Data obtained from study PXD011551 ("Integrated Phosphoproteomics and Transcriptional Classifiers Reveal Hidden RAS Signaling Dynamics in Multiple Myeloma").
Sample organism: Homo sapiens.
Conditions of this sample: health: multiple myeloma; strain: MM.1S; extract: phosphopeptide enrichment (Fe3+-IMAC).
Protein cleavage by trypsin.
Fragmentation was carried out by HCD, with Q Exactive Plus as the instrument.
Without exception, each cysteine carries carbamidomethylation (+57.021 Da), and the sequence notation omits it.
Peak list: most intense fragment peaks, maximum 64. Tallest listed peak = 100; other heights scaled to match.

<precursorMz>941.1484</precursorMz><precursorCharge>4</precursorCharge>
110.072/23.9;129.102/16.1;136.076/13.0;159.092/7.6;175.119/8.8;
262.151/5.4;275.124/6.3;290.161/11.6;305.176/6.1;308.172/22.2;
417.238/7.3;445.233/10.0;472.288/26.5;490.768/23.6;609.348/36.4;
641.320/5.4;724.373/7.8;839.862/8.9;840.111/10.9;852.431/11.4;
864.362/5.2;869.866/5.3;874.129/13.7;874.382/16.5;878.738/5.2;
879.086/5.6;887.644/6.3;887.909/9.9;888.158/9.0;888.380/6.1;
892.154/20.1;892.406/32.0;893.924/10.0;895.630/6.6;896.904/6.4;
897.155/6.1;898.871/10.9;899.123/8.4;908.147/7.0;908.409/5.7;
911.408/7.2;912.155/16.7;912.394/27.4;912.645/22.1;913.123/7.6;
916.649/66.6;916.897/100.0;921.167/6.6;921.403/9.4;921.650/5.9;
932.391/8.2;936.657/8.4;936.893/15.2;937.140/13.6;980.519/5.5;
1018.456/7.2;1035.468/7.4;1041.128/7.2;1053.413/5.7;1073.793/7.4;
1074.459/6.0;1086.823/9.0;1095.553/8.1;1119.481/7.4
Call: IGHHSTS(+79.97)DDS(+79.97)SAYRSVDEVNYWDKQDHPISR
Confidence: 10%
Not ruled out: IGHHSTS(+79.97)DDSS(+79.97)AYRSVDEVNYWDKQDHPISR, probability 10%; IGHHSTS(+79.97)DDSSAYRS(+79.97)VDEVNYWDKQDHPISR, probability 10%; IGHHS(+79.97)TSDDS(+79.97)SAYRSVDEVNYWDKQDHPISR, probability 5%; something else, probability 65%
Neutral mass: 3760.564 Da
What each peak is (first sequence): 175.119 -> y1; 262.151 -> y2; 472.288 -> y4; 609.348 -> y5; 305.176 -> y5++; 724.373 -> y6; 852.431 -> y7; 980.519 -> y8; 490.768 -> y8++; 1095.553 -> y9; 641.320 -> y10++; 893.924 -> y14++; 911.408 -> y22+++; 308.172 -> b3; 445.233 -> b4; 290.161 -> b3-H2O; 932.391 -> b9-H3PO4; 417.238 -> a4; 916.649 -> prec-H3PO4++++; 936.893 -> prec-NH3++++; 275.124 -> int. HH; 110.072 -> immonium H; 136.076 -> immonium Y; 159.092 -> immonium W; 916.897 -> prec-H3PO4++++ M+1; 937.140 -> prec-NH3++++ M+1